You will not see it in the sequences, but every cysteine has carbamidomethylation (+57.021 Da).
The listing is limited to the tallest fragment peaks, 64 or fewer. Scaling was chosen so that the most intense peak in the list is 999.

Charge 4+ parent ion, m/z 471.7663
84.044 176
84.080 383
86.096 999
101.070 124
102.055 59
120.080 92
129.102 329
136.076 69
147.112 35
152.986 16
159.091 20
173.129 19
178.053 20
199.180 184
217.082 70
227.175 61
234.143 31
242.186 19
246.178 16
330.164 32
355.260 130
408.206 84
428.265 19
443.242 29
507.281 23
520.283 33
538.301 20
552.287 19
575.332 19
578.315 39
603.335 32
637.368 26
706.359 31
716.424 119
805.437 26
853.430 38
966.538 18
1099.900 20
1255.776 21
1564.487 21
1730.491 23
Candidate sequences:
* KPAGPSVSELIVQAVSSSK - 99%
PTMs: none
Chemical formula: C82H142N22O28
Theoretical neutral mass: 1883.0364 Da
Intensity explained: 71%
Species: Mus musculus
Precursor neutral mass: 1883.036 Da
Residues the ladder does not order: K1-S6, S8-E9
Peaks accounted for:
mz,ion
84.044,immonium E-H2O
84.080,immonium K-NH3
86.096,immonium L/I
101.070,immonium Q
102.055,immonium E
129.102,y1-H2O
147.112,y1
234.143,y2
330.164,internal SEL
408.206,y4
507.281,y5
520.283,b6-H2O
538.301,b6
578.315,y6
637.368,b7
706.359,y7
805.437,y8
853.430,b9
966.538,b10

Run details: Species sampled: Mus musculus. The sample: material: neural progenitor cells (CD133+CD24–), lateral ganglionic eminence; genotype: Tet-on H2B-GFP transgenic; treatment: doxycycline pulse at E9.5; time: embryonic day 17.5. Peptides were produced with trypsin as the protease. Data were collected on Q Exactive.